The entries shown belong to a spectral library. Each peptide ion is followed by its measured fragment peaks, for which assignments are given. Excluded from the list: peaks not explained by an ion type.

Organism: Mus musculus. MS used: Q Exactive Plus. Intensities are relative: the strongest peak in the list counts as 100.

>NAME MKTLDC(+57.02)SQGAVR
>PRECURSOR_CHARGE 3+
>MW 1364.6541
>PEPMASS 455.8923
Product m/z	rel_int	annotation
101.07	19	immonium Q
104.05	27	immonium M
112.09	5	immonium R-NH3
129.07	5	internal GA
133.04	17	immonium C(cam)
158.09	6	y1-NH3
175.12	38	y1
187.14	17	internal TL-CO
197.13	5	internal TL-H2O
215.14	8	internal TL
257.16	7	y2-NH3
260.14	10	b2
274.19	11	y2
276.06	5	internal DC(+57.02)
330.17	6	internal TLD
345.22	12	y3
361.19	4	b3
402.24	100	y4
474.27	6	b4
513.28	24	y5-NH3
530.30	30	y5
589.30	8	b5
590.30	4	b5 isotope
600.31	8	y6-NH3
617.34	23	y6
617.81	4	y11++
777.37	5	y7
892.39	6	y8
$$$$
P(correct): 99%

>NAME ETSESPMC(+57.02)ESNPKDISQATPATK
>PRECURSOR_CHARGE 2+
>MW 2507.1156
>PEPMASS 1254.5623
Product m/z	rel_int	annotation
217.08	4	internal SE
230.15	4	y2-H2O
248.16	11	y2
270.14	7	internal ATP
304.11	6	internal SES
389.13	4	internal PMC(+57.02)
398.24	8	y4-H2O
416.25	100	y4
429.16	3	b4-H2O
516.19	7	b5-H2O
517.30	16	y5
518.17	6	internal PMC(+57.02)E
534.20	4	b5
588.33	9	y6
605.20	5	internal PMC(+57.02)ES
716.39	5	y7
719.25	6	internal PMC(+57.02)ESN
803.42	18	y8
873.92	3	y16++
916.51	12	y9
979.46	4	y18-NH3++
987.96	30	y18++
1051.37	5	b9
1234.44	3	b11-H2O
1245.56	38	parent-H2O++
1252.44	6	b11
1256.68	37	y12
1370.72	7	y13
1457.76	14	y14
1586.80	8	y15
1592.62	8	b14
1705.70	11	b15
1746.83	9	y16
1877.86	3	y17
1920.79	3	b17
1974.92	16	y18
1991.83	5	b18
2074.86	8	b19-H2O
2092.88	18	b19
$$$$
P(correct): 99%

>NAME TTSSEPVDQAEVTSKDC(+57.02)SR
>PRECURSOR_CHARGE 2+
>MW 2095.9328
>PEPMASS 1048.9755
Product m/z	rel_int	annotation
175.11	4	a2
175.12	8	y1
185.09	6	b2-H2O
203.10	13	b2
272.12	12	b3-H2O
312.15	16	internal PVD
314.13	4	internal SEP
359.16	11	b4-H2O
377.17	5	b4
422.18	25	y3
440.21	8	internal PVDQ
478.21	5	a5
488.20	25	b5-H2O
506.21	16	b5
511.25	5	internal PVDQA
537.21	17	y4
640.29	8	internal PVDQAE
665.30	8	y5
684.32	5	b7-H2O
698.31	7	y12++
702.33	5	b7
752.33	21	y6
787.86	7	y14-NH3++
796.37	100	y14++
817.36	8	b8
851.89	4	y15-H2O++
853.38	42	y7
860.89	8	y15++
904.41	8	y16++
947.92	13	y17++
952.45	26	y8
1039.97	13	parent-H2O++
1040.46	24	parent-NH3++
1081.49	29	y9
1152.53	38	y10
1244.57	4	b12
1262.58	5	y11-H2O
1263.56	10	y11-NH3
1280.58	34	y11
1395.61	38	y12
1494.68	9	y13
1573.72	4	y14-H2O
1574.70	6	y14-NH3
1591.73	97	y14
1675.77	5	b16
1720.77	5	y15
1894.83	4	y17
$$$$
P(correct): 99%

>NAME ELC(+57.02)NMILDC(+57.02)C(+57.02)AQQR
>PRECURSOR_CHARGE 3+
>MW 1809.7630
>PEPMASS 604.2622
Product m/z	rel_int	annotation
133.04	72	immonium C(cam)
175.12	43	y1
201.12	25	internal LD-CO
215.14	22	a2
229.12	33	internal LD
275.08	23	internal C(+57.02)N
276.06	12	internal DC(+57.02)
303.18	31	y2
385.15	15	b3-H2O
403.16	13	b3
406.12	24	internal C(+57.02)NM
411.67	17	y6++
414.21	11	y3-NH3
431.23	51	y3
499.20	27	b4-H2O
502.27	85	y4
517.21	23	b4
519.20	12	internal LC(+57.02)NM
630.23	41	b5-H2O
631.23	23	b5-H2O isotope
648.25	65	b5
662.30	78	y5
761.33	29	b6
822.33	69	y6
937.36	100	y7
1050.44	58	y8
$$$$
P(correct): 99%

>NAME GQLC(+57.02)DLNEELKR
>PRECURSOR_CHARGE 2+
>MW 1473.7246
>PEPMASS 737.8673
Product m/z	rel_int	annotation
133.04	6	immonium C(cam)
158.09	5	a2
169.06	23	b2-NH3
175.12	29	y1
186.09	100	b2
274.12	6	internal LC(+57.02)
276.06	6	internal C(+57.02)D
299.17	20	b3
303.21	8	y2
389.15	11	internal LC(+57.02)D
416.30	8	y3
545.34	9	y4
588.79	25	y9++
645.33	30	y10++
674.38	11	y5
700.84	6	y11-NH3++
729.35	9	parent-NH3++
788.42	31	y6
901.51	26	y7
999.51	5	y8-NH3
1016.53	42	y8
1159.53	6	y9-NH3
1176.56	64	y9
1289.65	40	y10
$$$$
P(correct): 99%